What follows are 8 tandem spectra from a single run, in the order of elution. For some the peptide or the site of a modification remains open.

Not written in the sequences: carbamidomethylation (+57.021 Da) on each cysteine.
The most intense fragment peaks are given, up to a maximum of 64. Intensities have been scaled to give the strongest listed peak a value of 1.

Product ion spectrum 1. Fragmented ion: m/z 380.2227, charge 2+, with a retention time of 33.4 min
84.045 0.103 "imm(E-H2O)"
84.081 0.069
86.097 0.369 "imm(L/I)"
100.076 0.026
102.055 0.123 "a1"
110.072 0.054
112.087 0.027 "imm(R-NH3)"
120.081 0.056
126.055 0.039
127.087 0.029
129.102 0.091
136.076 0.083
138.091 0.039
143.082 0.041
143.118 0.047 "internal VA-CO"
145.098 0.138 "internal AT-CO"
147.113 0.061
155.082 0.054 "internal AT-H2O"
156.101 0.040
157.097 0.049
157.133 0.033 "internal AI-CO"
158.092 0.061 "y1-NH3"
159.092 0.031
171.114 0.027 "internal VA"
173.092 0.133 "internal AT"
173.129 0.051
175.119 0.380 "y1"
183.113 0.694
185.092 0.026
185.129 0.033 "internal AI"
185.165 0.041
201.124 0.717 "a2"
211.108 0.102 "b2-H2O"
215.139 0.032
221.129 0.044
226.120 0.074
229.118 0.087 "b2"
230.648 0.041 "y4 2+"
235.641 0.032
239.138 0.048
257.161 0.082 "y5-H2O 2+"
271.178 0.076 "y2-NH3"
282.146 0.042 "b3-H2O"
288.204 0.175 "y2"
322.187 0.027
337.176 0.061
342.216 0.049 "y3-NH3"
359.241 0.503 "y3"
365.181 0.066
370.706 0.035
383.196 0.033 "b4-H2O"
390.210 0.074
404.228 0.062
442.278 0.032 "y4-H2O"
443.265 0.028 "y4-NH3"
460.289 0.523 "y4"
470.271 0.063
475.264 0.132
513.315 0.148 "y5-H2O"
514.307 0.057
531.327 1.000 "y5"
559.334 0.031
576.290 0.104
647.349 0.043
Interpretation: EVATAIR
ID confidence: 0.90
Lower-ranked matches: none
Mods: none
Matched intensity: 67%
Source protein: Small ribosomal subunit protein uS5 (RpS2, Q5UAP3)
Residues: 136-142
Neutral mass: 758.431 Da

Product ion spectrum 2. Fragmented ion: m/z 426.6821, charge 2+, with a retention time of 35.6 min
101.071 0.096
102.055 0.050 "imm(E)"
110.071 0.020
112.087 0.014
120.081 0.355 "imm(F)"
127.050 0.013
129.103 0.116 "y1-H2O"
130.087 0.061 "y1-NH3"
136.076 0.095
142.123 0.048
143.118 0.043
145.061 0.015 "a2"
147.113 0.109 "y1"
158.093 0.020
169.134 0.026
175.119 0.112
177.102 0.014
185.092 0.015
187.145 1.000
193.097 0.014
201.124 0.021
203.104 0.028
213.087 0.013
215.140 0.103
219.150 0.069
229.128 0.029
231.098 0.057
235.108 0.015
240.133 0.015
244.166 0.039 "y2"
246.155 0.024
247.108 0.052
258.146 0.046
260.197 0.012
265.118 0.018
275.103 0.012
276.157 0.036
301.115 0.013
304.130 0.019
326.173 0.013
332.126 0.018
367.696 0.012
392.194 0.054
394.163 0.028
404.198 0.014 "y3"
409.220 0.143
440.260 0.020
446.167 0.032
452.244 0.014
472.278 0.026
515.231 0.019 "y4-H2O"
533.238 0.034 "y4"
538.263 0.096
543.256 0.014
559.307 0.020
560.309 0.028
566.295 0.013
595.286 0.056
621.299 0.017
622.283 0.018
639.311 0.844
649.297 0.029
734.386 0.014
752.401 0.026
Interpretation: DGFECPK
ID confidence: 0.60
Lower-ranked matches: something else, 0.40
Neutral mass: 851.350 Da

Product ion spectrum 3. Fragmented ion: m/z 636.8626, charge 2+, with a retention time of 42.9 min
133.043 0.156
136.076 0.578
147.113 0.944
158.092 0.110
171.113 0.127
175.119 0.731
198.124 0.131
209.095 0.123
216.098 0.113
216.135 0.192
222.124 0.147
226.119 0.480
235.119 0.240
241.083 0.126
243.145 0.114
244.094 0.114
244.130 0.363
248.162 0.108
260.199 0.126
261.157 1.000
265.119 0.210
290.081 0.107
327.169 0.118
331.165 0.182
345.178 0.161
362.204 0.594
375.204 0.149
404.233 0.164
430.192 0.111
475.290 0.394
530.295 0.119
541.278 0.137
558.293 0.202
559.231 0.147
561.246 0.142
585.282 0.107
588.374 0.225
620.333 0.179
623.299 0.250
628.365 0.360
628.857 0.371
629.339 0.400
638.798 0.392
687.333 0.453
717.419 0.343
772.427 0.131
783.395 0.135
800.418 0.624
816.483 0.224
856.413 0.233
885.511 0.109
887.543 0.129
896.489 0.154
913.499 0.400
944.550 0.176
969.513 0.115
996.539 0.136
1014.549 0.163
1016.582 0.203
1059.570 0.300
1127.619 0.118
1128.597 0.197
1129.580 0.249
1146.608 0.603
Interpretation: unknown
Neutral mass: 1271.711 Da

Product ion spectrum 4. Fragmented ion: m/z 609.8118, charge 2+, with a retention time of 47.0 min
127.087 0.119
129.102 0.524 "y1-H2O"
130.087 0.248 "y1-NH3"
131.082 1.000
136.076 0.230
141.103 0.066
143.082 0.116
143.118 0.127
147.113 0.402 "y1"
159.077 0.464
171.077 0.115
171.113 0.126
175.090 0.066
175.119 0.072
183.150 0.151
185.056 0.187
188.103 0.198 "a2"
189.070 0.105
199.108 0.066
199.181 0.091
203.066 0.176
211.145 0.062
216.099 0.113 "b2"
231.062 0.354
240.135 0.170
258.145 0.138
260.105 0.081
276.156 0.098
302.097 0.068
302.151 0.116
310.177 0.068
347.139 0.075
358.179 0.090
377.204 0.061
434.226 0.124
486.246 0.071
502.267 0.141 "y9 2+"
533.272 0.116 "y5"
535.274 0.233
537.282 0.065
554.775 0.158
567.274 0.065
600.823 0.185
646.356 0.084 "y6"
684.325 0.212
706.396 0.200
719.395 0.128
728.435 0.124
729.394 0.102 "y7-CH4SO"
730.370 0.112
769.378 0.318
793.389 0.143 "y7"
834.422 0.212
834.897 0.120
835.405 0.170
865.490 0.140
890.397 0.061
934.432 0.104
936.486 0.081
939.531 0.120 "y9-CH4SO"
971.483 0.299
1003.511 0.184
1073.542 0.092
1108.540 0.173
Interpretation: NTPIM(ox)IGNTNK
ID confidence: 0.85
Lower-ranked matches: something else, 0.15
Mods: oxidation on M5
Matched intensity: 21%
Source protein: Carboxylesterase ae18 (101743505, H9IUE5)
Residues: 313-323
Neutral mass: 1217.609 Da
Further peaks fit a co-eluting peptide: SAMGIMQHHDAITGTEK (3+), giving b2 159.077, y2 276.156, b4 347.139, y3 377.204, y4 434.226, y5 535.274, y7 719.395, y8 834.422, y9 971.483, y10 1108.540

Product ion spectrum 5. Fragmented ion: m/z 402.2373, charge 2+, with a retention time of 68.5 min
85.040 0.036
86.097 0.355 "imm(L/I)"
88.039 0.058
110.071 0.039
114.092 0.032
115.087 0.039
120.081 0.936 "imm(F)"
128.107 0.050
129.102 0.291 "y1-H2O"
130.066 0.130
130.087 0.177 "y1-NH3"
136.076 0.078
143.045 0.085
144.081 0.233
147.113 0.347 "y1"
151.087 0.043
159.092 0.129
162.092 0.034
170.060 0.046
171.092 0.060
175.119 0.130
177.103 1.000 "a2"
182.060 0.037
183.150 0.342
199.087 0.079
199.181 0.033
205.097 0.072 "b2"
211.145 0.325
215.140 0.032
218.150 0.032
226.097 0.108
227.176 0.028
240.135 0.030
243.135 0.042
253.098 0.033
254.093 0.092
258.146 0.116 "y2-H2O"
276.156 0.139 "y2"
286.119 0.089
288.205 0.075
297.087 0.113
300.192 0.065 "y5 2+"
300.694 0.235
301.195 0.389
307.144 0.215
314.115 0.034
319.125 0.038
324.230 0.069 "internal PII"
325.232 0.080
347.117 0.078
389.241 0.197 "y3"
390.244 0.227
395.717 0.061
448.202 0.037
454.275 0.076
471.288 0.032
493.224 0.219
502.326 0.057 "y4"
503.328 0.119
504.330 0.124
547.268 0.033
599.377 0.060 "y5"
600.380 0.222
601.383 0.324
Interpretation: GFPIIEK
ID confidence: 0.75
Lower-ranked matches: something else, 0.25
Neutral mass: 802.460 Da

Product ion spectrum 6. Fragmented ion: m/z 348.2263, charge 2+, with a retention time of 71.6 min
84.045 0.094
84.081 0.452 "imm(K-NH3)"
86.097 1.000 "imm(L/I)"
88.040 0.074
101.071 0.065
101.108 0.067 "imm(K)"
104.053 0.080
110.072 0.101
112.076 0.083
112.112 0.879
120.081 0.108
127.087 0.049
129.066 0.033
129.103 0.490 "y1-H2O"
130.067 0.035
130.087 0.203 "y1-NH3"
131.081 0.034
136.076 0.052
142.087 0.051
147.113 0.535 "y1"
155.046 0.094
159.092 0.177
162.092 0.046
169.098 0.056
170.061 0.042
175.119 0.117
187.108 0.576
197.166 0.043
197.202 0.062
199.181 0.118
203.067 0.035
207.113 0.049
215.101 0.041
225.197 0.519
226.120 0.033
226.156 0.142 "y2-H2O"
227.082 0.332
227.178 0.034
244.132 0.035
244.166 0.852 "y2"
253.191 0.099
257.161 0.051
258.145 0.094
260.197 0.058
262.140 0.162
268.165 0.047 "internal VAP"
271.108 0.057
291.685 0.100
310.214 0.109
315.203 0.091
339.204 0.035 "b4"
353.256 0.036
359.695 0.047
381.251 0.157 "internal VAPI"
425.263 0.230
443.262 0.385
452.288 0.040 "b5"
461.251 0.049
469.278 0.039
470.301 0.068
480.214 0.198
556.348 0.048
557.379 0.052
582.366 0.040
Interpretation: AVAPIPK
ID confidence: 0.35
Lower-ranked matches: something else, 0.65
Neutral mass: 694.438 Da

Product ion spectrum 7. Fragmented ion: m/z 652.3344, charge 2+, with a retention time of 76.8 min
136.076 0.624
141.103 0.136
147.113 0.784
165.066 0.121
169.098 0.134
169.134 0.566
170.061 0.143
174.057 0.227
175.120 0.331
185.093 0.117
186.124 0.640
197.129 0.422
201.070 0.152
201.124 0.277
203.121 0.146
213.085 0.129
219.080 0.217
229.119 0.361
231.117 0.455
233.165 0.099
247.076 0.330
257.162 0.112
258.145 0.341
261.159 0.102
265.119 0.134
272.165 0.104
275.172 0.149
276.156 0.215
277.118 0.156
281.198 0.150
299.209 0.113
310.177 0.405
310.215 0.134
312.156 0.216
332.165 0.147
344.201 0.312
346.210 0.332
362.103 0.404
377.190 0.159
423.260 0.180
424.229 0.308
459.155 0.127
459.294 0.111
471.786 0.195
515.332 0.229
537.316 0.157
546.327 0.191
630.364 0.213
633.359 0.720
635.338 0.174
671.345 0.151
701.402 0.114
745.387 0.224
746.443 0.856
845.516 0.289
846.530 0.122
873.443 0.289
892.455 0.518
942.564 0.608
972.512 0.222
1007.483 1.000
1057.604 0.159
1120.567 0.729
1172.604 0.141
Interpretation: no reliable match
Neutral mass: 1302.654 Da

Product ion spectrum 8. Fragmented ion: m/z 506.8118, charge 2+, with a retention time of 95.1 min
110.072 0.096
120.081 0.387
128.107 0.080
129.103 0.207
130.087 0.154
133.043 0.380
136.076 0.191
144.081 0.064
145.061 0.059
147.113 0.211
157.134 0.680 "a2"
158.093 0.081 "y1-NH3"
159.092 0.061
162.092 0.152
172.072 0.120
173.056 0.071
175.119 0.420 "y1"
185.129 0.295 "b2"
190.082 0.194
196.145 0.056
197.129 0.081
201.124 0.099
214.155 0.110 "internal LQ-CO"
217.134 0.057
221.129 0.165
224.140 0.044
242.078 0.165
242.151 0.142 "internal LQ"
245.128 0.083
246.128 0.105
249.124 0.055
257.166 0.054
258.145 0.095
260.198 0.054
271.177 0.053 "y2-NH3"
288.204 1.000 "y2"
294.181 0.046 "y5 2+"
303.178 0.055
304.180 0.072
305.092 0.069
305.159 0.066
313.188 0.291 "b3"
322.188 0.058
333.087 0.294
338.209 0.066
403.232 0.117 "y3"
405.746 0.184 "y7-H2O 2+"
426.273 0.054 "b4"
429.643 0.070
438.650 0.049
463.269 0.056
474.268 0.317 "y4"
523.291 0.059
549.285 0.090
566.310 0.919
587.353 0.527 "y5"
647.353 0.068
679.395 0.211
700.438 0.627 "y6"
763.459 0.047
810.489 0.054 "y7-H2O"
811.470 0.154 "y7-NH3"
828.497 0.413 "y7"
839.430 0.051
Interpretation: ALQLLADLR
ID confidence: 0.98
Lower-ranked matches: none
Mods: none
Matched intensity: 49%
Neutral mass: 1011.609 Da
Further peaks fit a co-eluting peptide: DGCLPFFR (2+), giving b2 173.056, y2 322.188, b3 333.087, y4 566.310, y5 679.395, y6 839.430

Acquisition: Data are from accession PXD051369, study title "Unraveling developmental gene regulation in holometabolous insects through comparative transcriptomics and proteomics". The analysed material came from Bombyx mori. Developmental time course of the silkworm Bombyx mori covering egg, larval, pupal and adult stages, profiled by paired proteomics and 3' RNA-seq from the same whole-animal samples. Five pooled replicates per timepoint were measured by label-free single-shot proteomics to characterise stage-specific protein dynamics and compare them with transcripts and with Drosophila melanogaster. Experimental condition: material: whole animal; time: pupa, day 3 post-pupation; stage: pupa. Protein digestion was performed with trypsin. Fragmentation by HCD; spectra measured on Orbitrap Exploris 480.